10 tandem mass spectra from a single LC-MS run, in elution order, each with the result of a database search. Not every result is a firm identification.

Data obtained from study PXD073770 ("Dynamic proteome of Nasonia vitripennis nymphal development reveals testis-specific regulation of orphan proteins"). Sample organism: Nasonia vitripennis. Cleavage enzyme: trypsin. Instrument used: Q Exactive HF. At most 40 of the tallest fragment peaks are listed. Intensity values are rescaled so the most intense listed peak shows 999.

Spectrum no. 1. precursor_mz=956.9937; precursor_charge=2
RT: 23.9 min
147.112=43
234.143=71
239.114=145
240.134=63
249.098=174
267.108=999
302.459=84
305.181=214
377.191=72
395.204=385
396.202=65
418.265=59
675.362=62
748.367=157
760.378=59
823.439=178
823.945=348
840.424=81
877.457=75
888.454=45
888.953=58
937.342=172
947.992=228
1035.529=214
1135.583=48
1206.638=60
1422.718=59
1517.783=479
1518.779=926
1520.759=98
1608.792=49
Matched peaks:
y1: 147.112
y2: 234.143
y3: 305.181
y4: 418.265
y7: 675.362
y11: 1035.529
y17: 1517.783
y18 2+: 823.439
b2: 267.108
b3: 395.204
b9: 877.457
b2-H2O: 249.098
b3-H2O: 377.191
b8-H2O: 760.378
a2: 239.114
y18 2+ M+1: 823.945
y17 M+1: 1518.779
Top hit: HEKPGSAAVTTSAGEAIASK selected as M+1
Match probability: 90%
Precursor neutral mass: 1911.973 Da (M+1 peak)

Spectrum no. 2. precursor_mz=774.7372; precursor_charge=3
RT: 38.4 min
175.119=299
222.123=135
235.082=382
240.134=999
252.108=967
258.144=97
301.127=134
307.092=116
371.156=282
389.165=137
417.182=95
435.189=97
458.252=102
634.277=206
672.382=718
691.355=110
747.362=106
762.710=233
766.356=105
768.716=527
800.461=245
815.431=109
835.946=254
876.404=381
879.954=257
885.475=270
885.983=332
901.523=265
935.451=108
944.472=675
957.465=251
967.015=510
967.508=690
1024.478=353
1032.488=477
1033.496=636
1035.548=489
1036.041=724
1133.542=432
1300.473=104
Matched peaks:
y15 2+: 835.946
y16 2+: 885.475
y17 2+: 967.015
y18 2+: 1035.548
b2: 252.108
b3: 389.165
b2-NH3: 235.082
b3-H2O: 371.156
b5-NH3: 634.277
p-NH3 3+: 768.716
y16 2+ M+1: 885.983
y17 2+ M+1: 967.508
y18 2+ M+1: 1036.041
Top hit: NHHYVAGNEAC[+57.0215]RPIVIETLK selected as M+1
Match probability: 60%
Precursor neutral mass: 2321.190 Da (M+1 peak)

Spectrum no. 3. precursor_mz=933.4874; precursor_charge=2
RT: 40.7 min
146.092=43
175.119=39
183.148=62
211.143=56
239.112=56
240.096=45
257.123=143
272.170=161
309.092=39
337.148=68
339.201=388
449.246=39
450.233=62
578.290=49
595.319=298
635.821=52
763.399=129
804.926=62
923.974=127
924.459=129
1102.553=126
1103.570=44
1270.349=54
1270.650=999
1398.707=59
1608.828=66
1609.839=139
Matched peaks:
y1: 175.119
y2: 272.170
y13 2+: 635.821
y14: 1398.707
y16: 1608.828
y16 2+: 804.926
b2: 257.123
b5: 595.319
b7: 763.399
b11: 1102.553
b13: 1270.650
b2-H2O: 239.112
b2-NH3: 240.096
b3-NH3: 337.148
b4-H2O: 449.246
b4-NH3: 450.233
b5-NH3: 578.290
p-H2O 2+: 923.974
p-NH3 2+: 924.459
int PL-CO: 183.148
int PL: 211.143
int QPL: 339.201
y16 M+1: 1609.839
Top hit: QQPLQPAGPANPAPPEPR selected as M+1
Match probability: 90%
Precursor neutral mass: 1864.960 Da (M+1 peak)

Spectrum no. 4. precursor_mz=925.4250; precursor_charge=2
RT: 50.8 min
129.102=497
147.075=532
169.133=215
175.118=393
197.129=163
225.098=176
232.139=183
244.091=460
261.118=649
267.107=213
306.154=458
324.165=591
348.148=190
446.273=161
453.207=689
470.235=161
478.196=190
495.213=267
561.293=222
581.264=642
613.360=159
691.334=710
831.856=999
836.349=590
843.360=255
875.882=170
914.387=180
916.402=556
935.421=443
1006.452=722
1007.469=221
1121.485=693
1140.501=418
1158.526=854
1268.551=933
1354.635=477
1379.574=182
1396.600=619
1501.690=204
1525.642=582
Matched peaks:
y1: 175.118
y2: 232.139
y4: 446.273
y5: 561.293
y7: 836.349
y8: 935.421
y9: 1006.452
y10: 1121.485
y11: 1268.551
y12: 1396.600
y13: 1525.642
y14 2+: 831.856
b3: 324.165
b4: 453.207
b5: 581.264
b7: 843.360
b8: 914.387
y9-NH3 2+: 495.213
y12-NH3: 1379.574
b3-H2O: 306.154
p-NH3 2+: 916.402
int SH: 225.098
int HE: 267.107
Top hit: VSHEQFDAVC[+57.0215]DDLTGR selected as M+1
Match probability: 90%
Precursor neutral mass: 1848.835 Da (M+1 peak)

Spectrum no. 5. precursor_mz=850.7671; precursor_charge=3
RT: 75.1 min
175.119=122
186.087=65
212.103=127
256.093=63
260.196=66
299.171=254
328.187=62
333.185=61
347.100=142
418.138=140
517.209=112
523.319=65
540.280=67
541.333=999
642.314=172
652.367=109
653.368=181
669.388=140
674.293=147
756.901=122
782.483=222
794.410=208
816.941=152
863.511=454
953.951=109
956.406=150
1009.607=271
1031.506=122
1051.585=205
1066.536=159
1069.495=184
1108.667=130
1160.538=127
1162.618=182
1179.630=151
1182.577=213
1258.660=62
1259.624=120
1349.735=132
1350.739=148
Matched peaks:
y5: 541.333
y6: 669.388
y7: 782.483
y9: 1009.607
y10: 1108.667
b7: 674.293
y5-H2O: 523.319
y6-NH3: 652.367
y6-NH3 M+1: 653.368
Top hit: DKC[+57.0215]GAAASVGFM[+15.9949]QTVNLLQPPTVK selected as M+2
Match probability: 70%
Lower-ranked matches: DKC[+57.0215]GAAASVGFM[+15.9949]Q[+0.9840]TVNLLQPPTVK selected as M+1 (20%)
Either deamidation, or the instrument picked a heavier isotope.
Precursor neutral mass: 2549.279 Da (M+2 peak)

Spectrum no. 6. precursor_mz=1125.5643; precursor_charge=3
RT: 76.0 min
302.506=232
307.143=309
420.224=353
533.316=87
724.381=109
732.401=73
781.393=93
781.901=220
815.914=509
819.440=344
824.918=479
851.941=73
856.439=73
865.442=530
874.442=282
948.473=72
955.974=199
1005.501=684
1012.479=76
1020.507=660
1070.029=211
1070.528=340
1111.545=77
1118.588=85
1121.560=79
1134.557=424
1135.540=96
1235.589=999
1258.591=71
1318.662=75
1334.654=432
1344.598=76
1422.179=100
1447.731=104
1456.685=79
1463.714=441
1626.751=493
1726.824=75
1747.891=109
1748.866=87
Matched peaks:
y2: 307.143
y3: 420.224
y4: 533.316
y6: 732.401
y8: 948.473
y9: 1005.501
y10: 1134.557
y11: 1235.589
y12: 1334.654
y13: 1463.714
y14: 1626.751
b7: 819.440
b13: 1447.731
b13 2+: 724.381
b14 2+: 781.393
b15 2+: 824.918
b16: 1747.891
b16 2+: 874.442
b17 2+: 955.974
b18 2+: 1020.507
b19 2+: 1070.029
b15-H2O 2+: 815.914
b16-H2O 2+: 865.442
b20-H2O 2+: 1111.545
b14 2+ M+1: 781.901
b19 2+ M+1: 1070.528
Top hit: VEVHTRPSIVEAENSVYEVTEGESAQILC[+57.0215]K selected as M+1
Match probability: 99%
Precursor neutral mass: 3373.671 Da (M+1 peak)

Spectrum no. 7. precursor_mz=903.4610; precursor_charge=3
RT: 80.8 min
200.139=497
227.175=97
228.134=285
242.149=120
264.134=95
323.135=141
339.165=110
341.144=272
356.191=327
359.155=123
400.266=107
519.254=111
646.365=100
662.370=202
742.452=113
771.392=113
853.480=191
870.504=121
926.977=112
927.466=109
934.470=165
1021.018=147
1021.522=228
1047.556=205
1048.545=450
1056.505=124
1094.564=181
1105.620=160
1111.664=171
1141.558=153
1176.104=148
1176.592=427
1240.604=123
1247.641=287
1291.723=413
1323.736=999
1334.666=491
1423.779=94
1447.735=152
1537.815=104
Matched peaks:
y3: 400.266
y6: 742.452
y7: 870.504
y9: 1111.664
y11: 1323.736
y11 2+: 662.370
y13: 1537.815
y15 2+: 926.977
y17 2+: 1021.018
y18 2+: 1094.564
b2: 228.134
b3: 356.191
b4: 519.254
y7-NH3: 853.480
b3-NH3: 339.165
a2: 200.139
int LQ: 242.149
int PDQ: 341.144
y17 2+ M+1: 1021.522
Top hit: NLQYFTSWEDVPDQLQTQIRPK selected as M+2
Match probability: 99%
Precursor neutral mass: 2707.361 Da (M+2 peak)

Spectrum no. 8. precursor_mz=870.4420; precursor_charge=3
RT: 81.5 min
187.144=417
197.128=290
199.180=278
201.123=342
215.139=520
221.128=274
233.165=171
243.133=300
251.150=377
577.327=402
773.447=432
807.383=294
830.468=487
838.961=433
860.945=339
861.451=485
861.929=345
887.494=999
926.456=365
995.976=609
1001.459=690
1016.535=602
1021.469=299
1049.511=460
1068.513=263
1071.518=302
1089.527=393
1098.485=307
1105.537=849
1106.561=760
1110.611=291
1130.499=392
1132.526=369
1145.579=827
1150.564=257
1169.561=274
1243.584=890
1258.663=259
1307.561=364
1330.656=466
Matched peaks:
y5: 577.327
y7: 773.447
y8: 830.468
y9: 887.494
y10: 1016.535
y11: 1145.579
y12: 1258.663
b8: 807.383
a2: 221.128
Top hit: TFTGETGIATGWGAIEEGGPVSTTLR selected as M+1
Match probability: 90%
Protein match: Peptidase S1 domain-containing protein (100116990, A0A7M6UDR1)
Organism: Nasonia vitripennis
Precursor neutral mass: 2608.304 Da (M+1 peak)

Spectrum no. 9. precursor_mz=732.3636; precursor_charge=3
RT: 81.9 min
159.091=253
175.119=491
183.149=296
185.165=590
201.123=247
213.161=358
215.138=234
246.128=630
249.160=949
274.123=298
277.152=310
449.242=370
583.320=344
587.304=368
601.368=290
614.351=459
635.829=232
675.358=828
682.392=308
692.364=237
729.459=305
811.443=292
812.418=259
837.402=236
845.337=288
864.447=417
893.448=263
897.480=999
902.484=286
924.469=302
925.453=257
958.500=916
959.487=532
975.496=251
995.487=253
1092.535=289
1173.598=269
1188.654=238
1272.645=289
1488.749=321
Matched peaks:
y5: 583.320
y6: 682.392
y7: 811.443
y8: 958.500
y11: 1272.645
y13: 1488.749
b2: 277.152
y16-H2O 2+: 893.448
a2: 249.160
Top hit: LYNSDLSESNIFEVLEGHK selected as M+1
Match probability: 90%
Protein match: Nucleoporin Nup37 (100122854, A0A7M7GGB0)
Organism: Nasonia vitripennis
Precursor neutral mass: 2194.069 Da (M+1 peak)

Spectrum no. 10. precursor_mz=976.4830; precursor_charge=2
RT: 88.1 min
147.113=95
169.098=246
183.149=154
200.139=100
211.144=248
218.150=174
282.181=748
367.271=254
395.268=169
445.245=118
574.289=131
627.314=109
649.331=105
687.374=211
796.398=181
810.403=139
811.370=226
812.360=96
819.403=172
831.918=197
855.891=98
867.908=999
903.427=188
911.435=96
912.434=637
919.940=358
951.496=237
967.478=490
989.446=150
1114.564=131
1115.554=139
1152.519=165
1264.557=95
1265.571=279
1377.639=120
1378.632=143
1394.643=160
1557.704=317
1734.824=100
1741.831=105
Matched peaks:
y1: 147.113
y2: 218.150
y5: 627.314
y8: 951.496
y9: 1114.564
y11: 1394.643
y12: 1557.704
y14: 1741.831
y15 2+: 919.940
b2: 211.144
b3: 282.181
b4: 395.268
b14: 1734.824
y2-H2O: 200.139
y15-NH3 2+: 911.435
a2: 183.149
a4: 367.271
p-H2O 2+: 967.478
int PA: 169.098
int PAIY: 445.245
Top hit: LPAIYEIYPNLFFDAK and a potassium ion in place of a proton (+37.956 Da), position not fixed by the fragments
Match probability: 90%
Precursor neutral mass: 1950.951 Da